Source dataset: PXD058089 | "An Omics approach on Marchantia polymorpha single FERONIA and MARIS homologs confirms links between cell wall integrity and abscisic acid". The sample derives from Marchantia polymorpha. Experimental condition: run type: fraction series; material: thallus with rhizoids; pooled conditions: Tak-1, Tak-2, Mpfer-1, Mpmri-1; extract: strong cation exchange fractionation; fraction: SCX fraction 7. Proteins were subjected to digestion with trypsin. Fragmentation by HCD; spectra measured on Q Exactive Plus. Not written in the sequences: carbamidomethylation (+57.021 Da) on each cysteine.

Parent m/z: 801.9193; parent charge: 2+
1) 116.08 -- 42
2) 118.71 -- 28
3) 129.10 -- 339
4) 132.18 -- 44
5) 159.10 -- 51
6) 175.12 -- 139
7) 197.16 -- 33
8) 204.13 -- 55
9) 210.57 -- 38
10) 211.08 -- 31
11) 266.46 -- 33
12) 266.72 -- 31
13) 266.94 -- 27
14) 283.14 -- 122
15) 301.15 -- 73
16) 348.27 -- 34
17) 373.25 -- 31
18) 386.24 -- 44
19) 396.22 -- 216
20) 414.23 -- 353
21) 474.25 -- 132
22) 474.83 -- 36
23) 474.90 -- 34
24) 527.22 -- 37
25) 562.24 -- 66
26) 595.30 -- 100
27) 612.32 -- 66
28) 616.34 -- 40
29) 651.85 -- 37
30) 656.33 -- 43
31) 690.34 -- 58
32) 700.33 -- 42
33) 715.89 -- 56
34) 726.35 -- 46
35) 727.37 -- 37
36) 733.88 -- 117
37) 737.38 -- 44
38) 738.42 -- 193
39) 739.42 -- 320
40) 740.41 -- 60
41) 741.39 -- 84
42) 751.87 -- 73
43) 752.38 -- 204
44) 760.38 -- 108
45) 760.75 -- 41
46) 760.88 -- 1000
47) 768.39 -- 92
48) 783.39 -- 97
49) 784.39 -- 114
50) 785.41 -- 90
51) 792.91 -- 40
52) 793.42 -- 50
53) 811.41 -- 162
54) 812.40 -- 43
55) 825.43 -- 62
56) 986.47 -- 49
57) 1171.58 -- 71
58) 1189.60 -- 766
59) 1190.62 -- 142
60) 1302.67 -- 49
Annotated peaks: 1189.60 y11, 414.23 b4, 129.10 y1-H2O, 396.22 b4-H2O, 283.14 b3-H2O, 595.30 y11++, 785.41 y7-H2O, 301.15 b3, 562.24 y5, 690.34 y6, 715.89 y13++, 204.13 y2, 386.24 a4, 792.91 precursor-H2O++, 651.85 y12++
Peptide call: GDKLPSTTLKDQDGK
Assignment confidence: strong, 90%
Next best: nothing close
Calculated monoisotopic mass: 1601.8261 Da; Intensity explained: 36%; Protein match: thioredoxin-dependent peroxiredoxin (AXG93_4368s2330, A0A176VZF9); Location: 72-86; Organism: Marchantia polymorpha; Order taken from the database: G1-D2, P5-L9, D11-D13, G14-K15